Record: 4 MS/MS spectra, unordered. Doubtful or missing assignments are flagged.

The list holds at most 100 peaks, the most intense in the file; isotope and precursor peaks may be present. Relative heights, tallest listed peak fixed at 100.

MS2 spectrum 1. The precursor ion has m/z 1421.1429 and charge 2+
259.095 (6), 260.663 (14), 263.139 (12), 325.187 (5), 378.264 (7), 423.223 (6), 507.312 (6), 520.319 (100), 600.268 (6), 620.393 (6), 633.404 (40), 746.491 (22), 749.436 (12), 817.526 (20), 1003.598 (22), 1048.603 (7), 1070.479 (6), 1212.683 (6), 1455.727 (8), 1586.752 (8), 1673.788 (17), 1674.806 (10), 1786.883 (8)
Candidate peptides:
  SISQDS(+79.97)LDELSMEDYWIELENIK(+4.03) (speculative, 35%)
  S(+79.97)ISQDSLDELSMEDYWIELENIK(+4.03) (speculative, 30%)
  SIS(+79.97)QDSLDELSMEDYWIELENIK(+4.03) (speculative, 20%)
Too few site-determining ions to place the modification firmly.
Assignments (top candidate):
378.26  y3 +NIK(+4.03)
507.31  y4 +E
620.39  y5 +L
749.44  y6 +E
1048.60  y8 +WI
1455.73  y11 +EDY
1586.75  y12 +M
1673.79  y13 +S
1786.88  y14 +L
600.27  b6-98
1070.48  b10-98
1674.81  y13 iso1

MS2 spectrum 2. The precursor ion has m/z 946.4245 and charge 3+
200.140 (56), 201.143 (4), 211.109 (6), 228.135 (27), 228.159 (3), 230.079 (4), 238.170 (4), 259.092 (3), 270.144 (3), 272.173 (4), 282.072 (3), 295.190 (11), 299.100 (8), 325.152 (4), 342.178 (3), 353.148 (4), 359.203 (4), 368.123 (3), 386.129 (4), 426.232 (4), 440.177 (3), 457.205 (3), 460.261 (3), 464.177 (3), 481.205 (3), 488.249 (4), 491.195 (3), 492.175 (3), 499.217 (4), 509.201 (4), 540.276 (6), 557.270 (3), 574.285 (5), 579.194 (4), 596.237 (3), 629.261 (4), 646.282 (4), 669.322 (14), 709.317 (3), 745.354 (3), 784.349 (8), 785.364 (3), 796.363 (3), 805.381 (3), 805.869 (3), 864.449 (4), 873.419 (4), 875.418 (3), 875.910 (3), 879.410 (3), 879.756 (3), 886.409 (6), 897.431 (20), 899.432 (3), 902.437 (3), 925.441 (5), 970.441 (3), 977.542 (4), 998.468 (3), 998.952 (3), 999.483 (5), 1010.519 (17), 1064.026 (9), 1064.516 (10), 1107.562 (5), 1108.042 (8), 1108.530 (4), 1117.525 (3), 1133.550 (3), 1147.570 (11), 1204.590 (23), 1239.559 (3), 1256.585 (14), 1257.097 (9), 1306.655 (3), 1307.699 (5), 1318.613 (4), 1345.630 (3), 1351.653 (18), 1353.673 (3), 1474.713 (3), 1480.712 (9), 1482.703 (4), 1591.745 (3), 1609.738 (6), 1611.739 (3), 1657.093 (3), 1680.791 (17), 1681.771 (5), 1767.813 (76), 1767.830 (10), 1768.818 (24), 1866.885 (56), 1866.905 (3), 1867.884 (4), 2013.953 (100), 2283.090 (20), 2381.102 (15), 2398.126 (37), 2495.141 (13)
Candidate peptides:
  NLNDS(+79.97)SLFVSAEEFGHLLDENMGSK(+4.03) (fair, 70%)
  NLNDSS(+79.97)LFVSAEEFGHLLDENMGSK(+4.03) (speculative, 25%)
Too few site-determining ions to place the modification firmly.
Assignments (top candidate):
238.17  y2 +SK(+4.03)
295.19  y3 +G
426.23  y4 +M
540.28  y5 +N
669.32  y6 +E
784.35  y7 +D
897.43  y8 +L
1010.52  y9 +L
1147.57  y10 +H
574.29  y10^2
1204.59  y11 +G
1351.65  y12 +F
1480.71  y13 +E
1609.74  y14 +E
805.38  y14^2
1680.79  y15 +A
1767.81  y16 +S
1866.89  y17 +V
2013.95  y18 +F
1064.03  y19^2 +L
2381.10  y21 +S(+79.97)S
228.14  b2 +NL
342.18  b3 +N
457.21  b4 +D
879.41  y8-18
1591.75  y14-18
796.36  y14-18^2
875.42  y16-18^2
875.91  y16-17^2
925.44  y17-17^2
998.47  y18-18^2
998.95  y18-17^2
2283.09  y21-98
2398.13  y22-98
1239.56  y22-18^2
1256.59  y23-98^2
211.11  b2-17
325.15  b3-17
440.18  b4-17
873.42  b8-98
200.14  a2
230.08  internal ND
259.09  internal EE
368.12  internal S(+79.97)SL
201.14  a2 iso1
1257.10  y23-98^2 iso1
1768.82  y16 iso1
1867.88  y17 iso1

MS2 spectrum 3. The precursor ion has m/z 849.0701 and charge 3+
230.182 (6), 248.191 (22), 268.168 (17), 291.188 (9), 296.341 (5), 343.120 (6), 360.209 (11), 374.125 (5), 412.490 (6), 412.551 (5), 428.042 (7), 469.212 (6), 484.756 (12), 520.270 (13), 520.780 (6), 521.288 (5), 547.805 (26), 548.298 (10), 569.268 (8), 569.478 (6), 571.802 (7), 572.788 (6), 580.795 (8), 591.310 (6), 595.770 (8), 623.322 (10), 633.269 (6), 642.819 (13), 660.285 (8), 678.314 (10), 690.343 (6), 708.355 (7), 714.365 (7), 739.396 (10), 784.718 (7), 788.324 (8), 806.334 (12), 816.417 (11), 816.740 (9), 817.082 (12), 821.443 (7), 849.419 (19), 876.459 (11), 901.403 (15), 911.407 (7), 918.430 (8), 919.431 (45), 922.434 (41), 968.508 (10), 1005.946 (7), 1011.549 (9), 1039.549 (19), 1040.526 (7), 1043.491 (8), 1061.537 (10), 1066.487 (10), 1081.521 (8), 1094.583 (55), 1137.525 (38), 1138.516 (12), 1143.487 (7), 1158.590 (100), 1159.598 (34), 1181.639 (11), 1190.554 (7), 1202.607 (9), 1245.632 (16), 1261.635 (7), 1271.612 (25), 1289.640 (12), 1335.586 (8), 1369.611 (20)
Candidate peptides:
  R(+6.02)QS(+79.97)FGGSLFAYSPGGAHGM(+15.99)LSSPK(+4.03) (good, 95%)
Intensity explained: 54%
Assignments:
248.19  y2 +PK(+4.03)
268.17  y5^2 +LSS
739.40  y7 +GM(+15.99)
876.46  y8 +H
1061.54  y11 +GGA
1158.59  y12 +P
1245.63  y13 +S
623.32  y13^2
291.19  b2 +R(+6.02)Q
806.33  b7
919.43  b8 +L
1066.49  b9 +F
1137.53  b10 +A
569.27  b10^2
1005.95  b19^2
230.18  y2-18
360.21  b3-98
708.36  b7-98
788.32  b7-18
821.44  b8-98
901.40  b8-18
968.51  b9-98
484.76  b9-98^2
1039.55  b10-98
520.27  b10-98^2
1202.61  b11-98
1289.64  b12-98
1369.61  b12-18
816.42  p-98^3
469.21  internal FAYS
1159.60  y12 iso1

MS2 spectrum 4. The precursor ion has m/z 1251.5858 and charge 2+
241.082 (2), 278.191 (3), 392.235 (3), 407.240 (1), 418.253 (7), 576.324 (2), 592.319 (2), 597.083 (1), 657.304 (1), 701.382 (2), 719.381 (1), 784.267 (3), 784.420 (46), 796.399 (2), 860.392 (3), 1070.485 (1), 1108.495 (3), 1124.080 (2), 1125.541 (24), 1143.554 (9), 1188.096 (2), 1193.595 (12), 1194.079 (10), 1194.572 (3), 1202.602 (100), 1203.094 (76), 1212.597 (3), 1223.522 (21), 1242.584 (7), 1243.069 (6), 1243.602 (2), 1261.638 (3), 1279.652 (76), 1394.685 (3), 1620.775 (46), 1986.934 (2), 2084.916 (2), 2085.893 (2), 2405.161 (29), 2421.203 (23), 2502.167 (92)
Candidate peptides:
  ASPR(+6.02)PWT(+79.97)PEDPWSLYGPSPGGR(+6.02) (good, 90%)
Intensity explained: 82%
Assignments:
392.24  y4
576.32  y6 +PS
796.40  y8 +YG
1279.65  y12
1394.69  y13 +D
1620.78  y15 +PE
2084.92  y18 +PWT(+79.97)
418.25  b4
701.38  b6 +PW
1108.50  b9 +T(+79.97)PE
1223.52  b10 +D
1261.64  y12-18
1986.93  y18-98
784.42  b7-98
1125.54  b10-98
1202.60  p-98^2
1242.58  p-18^2
1243.07  p-17^2
2502.17  p
1203.09  p-98^2 iso1

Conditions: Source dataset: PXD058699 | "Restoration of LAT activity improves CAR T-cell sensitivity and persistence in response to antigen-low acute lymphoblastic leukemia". Source organism: Homo sapiens. The proteins were cleaved with trypsin. The spectra were recorded on Q Exactive HF-X. The software merged each recognised isotope cluster into one peak at charge 1.